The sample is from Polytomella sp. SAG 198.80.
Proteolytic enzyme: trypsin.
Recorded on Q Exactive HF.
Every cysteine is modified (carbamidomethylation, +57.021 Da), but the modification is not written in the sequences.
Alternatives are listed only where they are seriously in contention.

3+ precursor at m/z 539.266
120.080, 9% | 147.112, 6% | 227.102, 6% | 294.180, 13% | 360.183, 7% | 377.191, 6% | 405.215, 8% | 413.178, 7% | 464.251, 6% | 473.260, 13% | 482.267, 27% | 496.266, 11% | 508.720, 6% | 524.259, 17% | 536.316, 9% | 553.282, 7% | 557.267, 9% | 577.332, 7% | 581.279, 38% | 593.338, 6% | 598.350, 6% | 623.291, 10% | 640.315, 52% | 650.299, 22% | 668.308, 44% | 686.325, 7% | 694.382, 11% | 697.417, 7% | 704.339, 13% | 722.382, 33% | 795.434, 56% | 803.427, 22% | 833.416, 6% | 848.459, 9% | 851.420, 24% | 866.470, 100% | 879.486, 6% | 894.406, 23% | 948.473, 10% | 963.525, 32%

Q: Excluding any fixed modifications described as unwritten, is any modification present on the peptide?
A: None to report.

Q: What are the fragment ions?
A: 147.11: y1; 294.18: y2; 722.38: y5; 851.42: y6; 948.47: y7; 377.19: b3; 524.26: b4; 581.28: b5; 668.31: b6; 894.41: b8; 405.22: y3-H2O; 833.42: y6-H2O; 650.30: b6-H2O; 496.27: a4; 553.28: a5; 640.32: a6; 227.10: int(PE); 413.18: int(PEW); 120.08: imm F

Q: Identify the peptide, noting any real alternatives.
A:
* RYGFGSPEWLEFK | 0.99

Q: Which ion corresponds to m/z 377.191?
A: That's b3 at m/z 377.191, in other words the first 3 residues (RYG), charge 1+.

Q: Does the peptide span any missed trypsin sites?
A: The number of missed sites is 1: after R1.

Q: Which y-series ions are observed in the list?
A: y1, y2, y5, y6 and y7.

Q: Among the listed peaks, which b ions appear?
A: b3, b4, b5, b6 and b8.